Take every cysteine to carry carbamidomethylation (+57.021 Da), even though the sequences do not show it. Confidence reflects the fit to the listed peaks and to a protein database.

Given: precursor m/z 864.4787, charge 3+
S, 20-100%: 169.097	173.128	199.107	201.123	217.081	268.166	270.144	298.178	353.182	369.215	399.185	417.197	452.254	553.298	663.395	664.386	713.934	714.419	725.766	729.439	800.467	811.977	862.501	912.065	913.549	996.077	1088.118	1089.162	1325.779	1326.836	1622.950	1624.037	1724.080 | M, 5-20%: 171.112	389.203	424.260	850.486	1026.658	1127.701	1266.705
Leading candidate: LSSEPSPAVTPVTPTTLIAPRIESK
Estimated confidence: fairly high, 90%
Calculated mass: 2590.4218 Da
Precursor error: -2.9 ppm
Share of listed intensity explained: 74%
Protein: Sorting nexin-2 (SNX2, O60749)
Taxon: Homo sapiens
Precursor neutral mass: 2590.414 Da
Fragment ions:
  1325.779 y12
  996.077 y19++
  1622.950 y15
  1088.118 y21++
  862.501 y16++
  663.395 y12++
  913.549 y8
  811.977 y15++
  270.144 b3-H2O
  800.467 y7
  201.123 b2
  553.298 internal PSPAVT
  417.197 b4
  399.185 b4-H2O
  353.182 internal PSPA
  369.215 internal PAVT
  729.439 y6
  173.128 a2
  268.166 internal PAV
  452.254 internal PSPAV
  169.097 internal PA
  298.178 internal VTP
  217.081 internal SE
  199.107 internal TP
  389.203 a4
  171.112 internal AV

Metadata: Species of origin: Homo sapiens. Fragmentation method: HCD.